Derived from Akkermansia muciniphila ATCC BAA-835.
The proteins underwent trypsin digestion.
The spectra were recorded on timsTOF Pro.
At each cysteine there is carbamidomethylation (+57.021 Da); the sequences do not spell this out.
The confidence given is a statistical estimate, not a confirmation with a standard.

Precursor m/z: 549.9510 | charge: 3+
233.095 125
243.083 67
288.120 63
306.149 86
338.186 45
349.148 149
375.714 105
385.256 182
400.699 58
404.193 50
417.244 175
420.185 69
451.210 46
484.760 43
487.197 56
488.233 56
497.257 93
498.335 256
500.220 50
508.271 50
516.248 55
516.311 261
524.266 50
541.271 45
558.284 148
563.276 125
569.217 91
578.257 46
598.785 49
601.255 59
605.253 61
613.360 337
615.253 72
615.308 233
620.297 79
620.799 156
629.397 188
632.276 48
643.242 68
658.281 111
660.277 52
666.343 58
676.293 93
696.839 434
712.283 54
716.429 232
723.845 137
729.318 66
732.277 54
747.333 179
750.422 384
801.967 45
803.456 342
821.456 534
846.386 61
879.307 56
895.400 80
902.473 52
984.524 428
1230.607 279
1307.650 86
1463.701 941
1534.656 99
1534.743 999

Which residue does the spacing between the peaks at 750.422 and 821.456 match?
Delta = 71.034; match: alanine (A) (residue mass 71.037).

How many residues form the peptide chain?
Length: 14 residues.

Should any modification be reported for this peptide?
No, none to report.

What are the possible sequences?
1. LAAYNMYAHDIPLR: fairly high, 90%

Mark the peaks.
{"385.256": "y3+", "498.335": "y4+", "613.360": "y5+", "750.422": "y6+", "375.714": "y6++", "821.456": "y7+", "984.524": "y8+", "558.284": "y9++", "615.308": "y10++", "696.839": "y11++", "1463.701": "y12+", "1534.743": "y13+", "803.456": "y7-H2O+", "723.845": "y12-NH3++", "516.248": "b5-NH3+", "349.148": "int. AYN", "420.185": "int. AAYN"}

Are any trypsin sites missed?
No site was missed.

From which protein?
N-acetylmuramoyl-L-alanine amidase (Amuc_1244, B2URI4), residues 188 to 201.